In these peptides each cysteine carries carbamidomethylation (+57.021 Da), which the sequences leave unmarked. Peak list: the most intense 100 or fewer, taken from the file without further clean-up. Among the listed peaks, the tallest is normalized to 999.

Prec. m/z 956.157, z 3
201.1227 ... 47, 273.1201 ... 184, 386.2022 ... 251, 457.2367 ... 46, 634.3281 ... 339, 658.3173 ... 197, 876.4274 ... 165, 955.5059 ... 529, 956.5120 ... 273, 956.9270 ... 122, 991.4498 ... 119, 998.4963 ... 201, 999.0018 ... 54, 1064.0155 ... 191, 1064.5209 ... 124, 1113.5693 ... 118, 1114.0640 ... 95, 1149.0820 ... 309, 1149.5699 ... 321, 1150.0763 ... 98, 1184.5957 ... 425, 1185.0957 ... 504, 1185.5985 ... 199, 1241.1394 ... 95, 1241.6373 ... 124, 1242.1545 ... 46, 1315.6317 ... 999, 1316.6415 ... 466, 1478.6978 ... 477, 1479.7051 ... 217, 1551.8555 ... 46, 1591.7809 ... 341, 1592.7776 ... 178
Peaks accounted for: 634.33 y_6, 876.43 y_8, 991.45 y_9, 1315.63 y_12, 658.32 y_12++, 1478.70 y_13, 1591.78 y_14, 998.50 y_18++, 1064.02 y_19++, 1113.57 y_20++, 1149.08 y_21++, 1184.60 y_22++, 1241.14 y_23++, 201.12 b_2, 386.20 b_4, 1551.86 b_15, 273.12 int. SGQ, 999.00 y_18++ 13C, 1064.52 y_19++ 13C, 1114.06 y_20++ 13C, 1185.10 y_22++ 13C, 1185.60 y_22++ 13C2, 1241.64 y_23++ 13C, 1316.64 y_12 13C, 1479.71 y_13 13C, 1592.78 y_14 13C
Suggested sequence: LSGQLAAVMPAHVIYPQVDNQPAGFSR, probability 0.99
Modified residues: none | Matched intensity: 82% | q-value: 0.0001 | Protein match: Beta-hexosaminidase (nagZ, Q88KZ4) | Organism: Pseudomonas putida | Neutral mass: 2865.449 Da

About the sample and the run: Sample: Pseudomonas putida KT2440. The digestion used trypsin. Analysis was carried out on LTQ Orbitrap XL.